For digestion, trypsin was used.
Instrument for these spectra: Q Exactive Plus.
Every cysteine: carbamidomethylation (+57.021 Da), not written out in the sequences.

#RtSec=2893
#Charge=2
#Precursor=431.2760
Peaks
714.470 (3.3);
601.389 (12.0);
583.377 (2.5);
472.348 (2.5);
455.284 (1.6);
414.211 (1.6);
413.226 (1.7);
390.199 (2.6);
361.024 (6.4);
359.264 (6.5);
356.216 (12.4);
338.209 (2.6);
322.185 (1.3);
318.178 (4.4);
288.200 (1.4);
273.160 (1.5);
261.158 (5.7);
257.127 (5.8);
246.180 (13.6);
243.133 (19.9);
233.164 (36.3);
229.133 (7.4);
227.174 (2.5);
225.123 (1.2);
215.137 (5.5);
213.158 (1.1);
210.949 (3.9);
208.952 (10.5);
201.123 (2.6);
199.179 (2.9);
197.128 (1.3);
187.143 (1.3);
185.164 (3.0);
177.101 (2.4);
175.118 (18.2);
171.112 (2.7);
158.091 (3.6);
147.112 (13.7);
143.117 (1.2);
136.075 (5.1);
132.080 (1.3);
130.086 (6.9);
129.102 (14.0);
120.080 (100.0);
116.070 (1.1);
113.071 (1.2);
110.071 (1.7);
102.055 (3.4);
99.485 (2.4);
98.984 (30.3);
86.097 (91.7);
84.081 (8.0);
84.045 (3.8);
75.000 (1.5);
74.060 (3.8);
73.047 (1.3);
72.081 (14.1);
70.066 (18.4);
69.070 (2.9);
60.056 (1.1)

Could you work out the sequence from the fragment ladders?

Precursor (2+) at m/z 431.2760: neutral mass 860.537 Da.

y ladder (C-terminus first), start = water + proton (19.018):
y1 147.112: +128.094 = K
y2 246.180: +99.068 = V
y3 359.264: +113.084 = L/I
y4 472.348: +113.084 = L/I
y5 601.389: +129.041 = E
y6 714.470: +113.081 = L/I
The last y ion falls 147.07 short of MH+, which corresponds to F

From a start of one proton (1.007), the b ions read from the N-terminal end:
b2 261.158: +260.151 = a gap that may be F + L/I (this step gives no order)
b3 390.199: +129.041 = E

The matched peptide reads FIEIIVK and has a calculated mass of 860.537 Da. The steps do not tell L from I, so the letters chosen there are not shown by the ladders.

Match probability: 99%
Fragment assignments:
immonium V: 72.081
immonium E-H2O: 84.045
immonium K-NH3: 84.081
immonium L/I: 86.097
immonium E: 102.055
immonium F: 120.080
y1-H2O: 129.102
y1-NH3: 130.086
y1: 147.112
int(IV-CO): 185.164
int(II-CO): 199.179
int(IV): 213.158
int(IE-CO): 215.137
int(IE-H2O): 225.123
int(II): 227.174
a2: 233.164
int(IE): 243.133
y2: 246.180
b2: 261.158
int(IEI-H2O): 338.209
int(IEI): 356.216
y3: 359.264
b3: 390.199
int(EIIV): 455.284
y4: 472.348
y5-H2O: 583.377
y5: 601.389
y6: 714.470